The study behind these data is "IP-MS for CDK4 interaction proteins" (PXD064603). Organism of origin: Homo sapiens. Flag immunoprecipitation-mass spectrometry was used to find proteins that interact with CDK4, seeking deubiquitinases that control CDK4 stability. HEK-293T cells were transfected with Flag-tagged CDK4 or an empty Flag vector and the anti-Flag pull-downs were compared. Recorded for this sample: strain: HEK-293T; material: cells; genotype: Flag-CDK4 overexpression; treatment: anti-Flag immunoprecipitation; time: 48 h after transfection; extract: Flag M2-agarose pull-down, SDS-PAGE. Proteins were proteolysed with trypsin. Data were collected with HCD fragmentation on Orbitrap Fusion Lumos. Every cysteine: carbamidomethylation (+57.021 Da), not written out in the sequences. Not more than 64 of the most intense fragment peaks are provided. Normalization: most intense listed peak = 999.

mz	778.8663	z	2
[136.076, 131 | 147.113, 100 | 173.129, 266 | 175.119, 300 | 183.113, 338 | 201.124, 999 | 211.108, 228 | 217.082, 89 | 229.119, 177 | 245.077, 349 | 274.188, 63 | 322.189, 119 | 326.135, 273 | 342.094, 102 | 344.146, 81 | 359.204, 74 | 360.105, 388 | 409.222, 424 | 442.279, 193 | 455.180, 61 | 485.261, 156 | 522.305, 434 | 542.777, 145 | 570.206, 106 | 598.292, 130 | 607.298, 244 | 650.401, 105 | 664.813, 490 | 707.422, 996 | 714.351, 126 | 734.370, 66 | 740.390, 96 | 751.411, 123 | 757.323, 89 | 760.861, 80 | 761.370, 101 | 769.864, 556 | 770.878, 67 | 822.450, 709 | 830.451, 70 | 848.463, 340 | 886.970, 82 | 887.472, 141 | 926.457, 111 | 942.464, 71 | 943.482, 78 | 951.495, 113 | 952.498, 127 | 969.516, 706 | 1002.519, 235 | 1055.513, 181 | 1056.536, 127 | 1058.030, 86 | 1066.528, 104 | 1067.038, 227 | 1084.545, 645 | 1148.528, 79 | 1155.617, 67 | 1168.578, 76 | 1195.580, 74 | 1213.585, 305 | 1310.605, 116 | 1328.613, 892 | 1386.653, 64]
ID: EVDEDFDGKLSFR (near certain)
Formula: C68H101N17O25
Calculated monoisotopic mass: 1555.7155 Da
Intensity explained: 75%
Bond coverage: 12 of 12
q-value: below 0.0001
Precursor neutral mass: 1555.718 Da
What each peak is:
[136.076, 131 n/a | 147.113, 100 n/a | 173.129, 266 n/a | 175.119, 300 y1 | 183.113, 338 n/a | 201.124, 999 a2 | 211.108, 228 b2-H2O | 217.082, 89 int DE-CO | 229.119, 177 b2 | 245.077, 349 int DE | 274.188, 63 n/a | 322.189, 119 y2 | 326.135, 273 b3-H2O | 342.094, 102 int DED-H2O | 344.146, 81 b3 | 359.204, 74 n/a | 360.105, 388 int DED | 409.222, 424 y3 | 442.279, 193 n/a | 455.180, 61 b4-H2O | 485.261, 156 y8^2+ | 522.305, 434 y4 | 542.777, 145 y9^2+ | 570.206, 106 b5-H2O | 598.292, 130 y10-H2O^2+ | 607.298, 244 y10^2+ | 650.401, 105 y5 | 664.813, 490 y11^2+ | 707.422, 996 y6 | 714.351, 126 y12^2+ | 734.370, 66 n/a | 740.390, 96 n/a | 751.411, 123 n/a | 757.323, 89 n/a | 760.861, 80 n/a | 761.370, 101 n/a | 769.864, 556 p-H2O^2+ | 770.878, 67 n/a | 822.450, 709 y7 | 830.451, 70 n/a | 848.463, 340 n/a | 886.970, 82 n/a | 887.472, 141 n/a | 926.457, 111 n/a | 942.464, 71 n/a | 943.482, 78 n/a | 951.495, 113 y8-H2O | 952.498, 127 y8-NH3 | 969.516, 706 y8 | 1002.519, 235 n/a | 1055.513, 181 n/a | 1056.536, 127 n/a | 1058.030, 86 n/a | 1066.528, 104 y9-H2O | 1067.038, 227 n/a | 1084.545, 645 y9 | 1148.528, 79 b10 | 1155.617, 67 n/a | 1168.578, 76 n/a | 1195.580, 74 y10-H2O | 1213.585, 305 y10 | 1310.605, 116 y11-H2O | 1328.613, 892 y11 | 1386.653, 64 n/a]